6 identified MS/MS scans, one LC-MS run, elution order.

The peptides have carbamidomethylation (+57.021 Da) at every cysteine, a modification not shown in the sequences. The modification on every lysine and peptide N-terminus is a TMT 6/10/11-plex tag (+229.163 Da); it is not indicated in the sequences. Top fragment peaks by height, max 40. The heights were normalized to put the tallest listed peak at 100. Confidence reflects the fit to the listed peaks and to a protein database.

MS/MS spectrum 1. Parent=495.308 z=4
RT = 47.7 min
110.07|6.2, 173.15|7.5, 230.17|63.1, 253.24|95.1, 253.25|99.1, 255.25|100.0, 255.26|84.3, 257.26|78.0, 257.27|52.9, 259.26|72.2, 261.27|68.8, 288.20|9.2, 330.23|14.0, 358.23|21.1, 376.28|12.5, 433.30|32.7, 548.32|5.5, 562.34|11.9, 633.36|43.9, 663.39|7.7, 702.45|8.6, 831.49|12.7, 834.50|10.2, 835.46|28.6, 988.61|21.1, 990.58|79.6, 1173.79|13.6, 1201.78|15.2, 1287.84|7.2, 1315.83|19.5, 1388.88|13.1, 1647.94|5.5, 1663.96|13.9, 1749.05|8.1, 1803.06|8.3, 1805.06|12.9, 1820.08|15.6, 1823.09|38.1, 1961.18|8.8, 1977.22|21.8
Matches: {"KQKENTEGK": "90%"}
Bonds covered: 5 of 8; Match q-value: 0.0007; Order not fixed by the main ion series: K1-E4
Assignments: y1 at 376.28, y2 at 433.30, y3 at 562.34, y4 at 663.39, b4 at 1201.78, b5 at 1315.83, a4 at 1173.79, a5 at 1287.84, cleaved tag at 230.17

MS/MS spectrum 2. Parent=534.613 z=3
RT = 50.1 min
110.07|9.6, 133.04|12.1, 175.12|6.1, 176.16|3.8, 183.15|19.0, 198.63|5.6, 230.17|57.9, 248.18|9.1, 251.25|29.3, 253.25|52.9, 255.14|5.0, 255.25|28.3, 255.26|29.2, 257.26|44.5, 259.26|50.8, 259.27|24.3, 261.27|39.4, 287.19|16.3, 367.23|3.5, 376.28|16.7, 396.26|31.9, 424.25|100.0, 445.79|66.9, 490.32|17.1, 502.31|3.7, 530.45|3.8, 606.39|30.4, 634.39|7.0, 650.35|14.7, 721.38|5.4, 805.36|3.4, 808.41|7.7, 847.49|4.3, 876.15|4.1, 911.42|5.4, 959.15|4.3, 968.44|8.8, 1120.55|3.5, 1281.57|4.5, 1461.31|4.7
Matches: {"GHPICSACNK": "99%"}
Bonds covered: 8 of 9; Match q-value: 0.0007; Order not fixed by the main ion series: P3-I4
Assignments: y1 at 376.28, y2 at 490.32, y3 at 650.35, y4 at 721.38, y5 at 808.41, y6 at 968.44, b1 at 287.19, b2 at 424.25, b4 at 634.39, a2 at 396.26, a4 at 606.39, H immonium at 110.07, C(cam) immonium at 133.04, cleaved tag at 230.17

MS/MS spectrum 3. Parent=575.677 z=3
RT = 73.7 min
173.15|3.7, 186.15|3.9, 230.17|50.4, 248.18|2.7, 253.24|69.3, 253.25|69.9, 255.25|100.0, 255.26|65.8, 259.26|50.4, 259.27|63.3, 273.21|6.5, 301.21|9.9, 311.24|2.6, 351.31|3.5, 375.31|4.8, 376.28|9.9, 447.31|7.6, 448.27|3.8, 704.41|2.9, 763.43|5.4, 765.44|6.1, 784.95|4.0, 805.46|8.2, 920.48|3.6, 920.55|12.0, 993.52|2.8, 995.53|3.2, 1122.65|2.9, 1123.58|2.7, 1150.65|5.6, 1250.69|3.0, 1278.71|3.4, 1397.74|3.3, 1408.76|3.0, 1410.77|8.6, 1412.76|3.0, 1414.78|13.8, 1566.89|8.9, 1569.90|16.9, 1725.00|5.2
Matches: {"AFKDTEQAK": "90%"}
Bonds covered: 8 of 8; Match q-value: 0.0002; Order not fixed by the main ion series: none
Assignments: y1 at 376.28, y2 at 447.31, y4 at 704.41, y5 at 805.46, y6 at 920.48, b1 at 301.21, b2 at 448.27, b4 at 920.55, b6 at 1150.65, b7 at 1278.71, a1 at 273.21, a6 at 1122.65, parent at 1725.00, cleaved tag at 230.17

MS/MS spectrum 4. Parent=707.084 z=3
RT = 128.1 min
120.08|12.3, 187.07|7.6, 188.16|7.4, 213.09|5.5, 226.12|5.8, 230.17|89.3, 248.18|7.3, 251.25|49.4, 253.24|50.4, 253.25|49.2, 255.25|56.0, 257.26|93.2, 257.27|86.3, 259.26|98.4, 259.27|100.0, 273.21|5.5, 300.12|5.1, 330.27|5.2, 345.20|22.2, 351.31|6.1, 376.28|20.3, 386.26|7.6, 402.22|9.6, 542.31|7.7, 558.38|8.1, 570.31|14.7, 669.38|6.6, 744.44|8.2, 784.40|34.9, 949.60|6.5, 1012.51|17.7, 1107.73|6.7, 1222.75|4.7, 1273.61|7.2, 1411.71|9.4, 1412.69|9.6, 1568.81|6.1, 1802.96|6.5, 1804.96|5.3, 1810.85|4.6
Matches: {"DGPAVDIDFNLKK": "99%"}
Bonds covered: 8 of 12; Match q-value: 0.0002; Order not fixed by the main ion series: P3-A4, F9-K12
Assignments: y1 at 376.28, y5 at 1107.73, y6 at 1222.75, b1 at 345.20, b2 at 402.22, b4 at 570.31, b5 at 669.38, b6 at 784.40, b8 at 1012.51, a4 at 542.31, F immonium at 120.08, cleaved tag at 230.17

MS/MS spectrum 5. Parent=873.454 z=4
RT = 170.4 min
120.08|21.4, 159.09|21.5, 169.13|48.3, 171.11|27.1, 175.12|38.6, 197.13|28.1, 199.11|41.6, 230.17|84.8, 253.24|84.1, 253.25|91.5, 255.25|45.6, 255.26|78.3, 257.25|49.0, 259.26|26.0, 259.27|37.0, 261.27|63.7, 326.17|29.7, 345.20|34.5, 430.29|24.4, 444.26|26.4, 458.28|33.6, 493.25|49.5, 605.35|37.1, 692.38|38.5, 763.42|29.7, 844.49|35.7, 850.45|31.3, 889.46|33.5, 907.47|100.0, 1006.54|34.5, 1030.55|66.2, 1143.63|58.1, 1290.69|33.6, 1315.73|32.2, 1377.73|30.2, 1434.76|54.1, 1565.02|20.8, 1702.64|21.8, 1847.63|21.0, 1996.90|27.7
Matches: {"DIFSASGVPVEWEDVDVTPVKGPDGNFR": "90%"}
Bonds covered: 11 of 27; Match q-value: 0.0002; Order not fixed by the main ion series: P9-T18, P19-D24, G25-F27
Assignments: y1 at 175.12, y4 at 493.25, y10 at 1315.73, b1 at 345.20, b2 at 458.28, b3 at 605.35, b4 at 692.38, b5 at 763.42, b6 at 850.45, b7 at 907.47, b8 at 1006.54, b7-H2O at 889.46, a2 at 430.29, internal PVE at 326.17, F immonium at 120.08, W immonium at 159.09, cleaved tag at 230.17

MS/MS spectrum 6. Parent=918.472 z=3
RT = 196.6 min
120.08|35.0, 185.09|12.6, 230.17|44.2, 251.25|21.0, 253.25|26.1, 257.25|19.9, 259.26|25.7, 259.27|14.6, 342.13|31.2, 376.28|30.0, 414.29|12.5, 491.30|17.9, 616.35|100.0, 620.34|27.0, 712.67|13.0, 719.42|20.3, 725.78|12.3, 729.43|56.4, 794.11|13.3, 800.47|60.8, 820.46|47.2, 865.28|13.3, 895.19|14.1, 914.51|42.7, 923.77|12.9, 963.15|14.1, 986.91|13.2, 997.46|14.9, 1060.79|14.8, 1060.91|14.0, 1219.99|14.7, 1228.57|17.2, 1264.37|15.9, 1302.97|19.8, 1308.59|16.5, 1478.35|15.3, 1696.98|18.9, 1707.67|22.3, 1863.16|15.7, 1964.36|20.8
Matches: {"ALSDLANFTPFPDEWTVEDK": "99%"}
Bonds covered: 10 of 19; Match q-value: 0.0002; Order not fixed by the main ion series: A1-L2, S3-D4, F8-W15
Assignments: y1 at 376.28, y2 at 491.30, y3 at 620.34, y4 at 719.42, y5 at 820.46, b2 at 414.29, b4 at 616.35, b5 at 729.43, b6 at 800.47, b7 at 914.51, internal PDE at 342.13, F immonium at 120.08, cleaved tag at 230.17

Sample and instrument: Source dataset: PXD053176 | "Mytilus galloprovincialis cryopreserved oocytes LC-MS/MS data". The origin of the sample is Mytilus galloprovincialis. The sample: material: oocytes; multiplexed conditions: seawater control, DMSO 1.5 M, ethylene glycol 1.5 M, each cryoprotectant with flash freezing or monitored slow freezing; fraction: 5. The peptides come from proteins digested with trypsin. The instrument was LTQ Orbitrap Elite.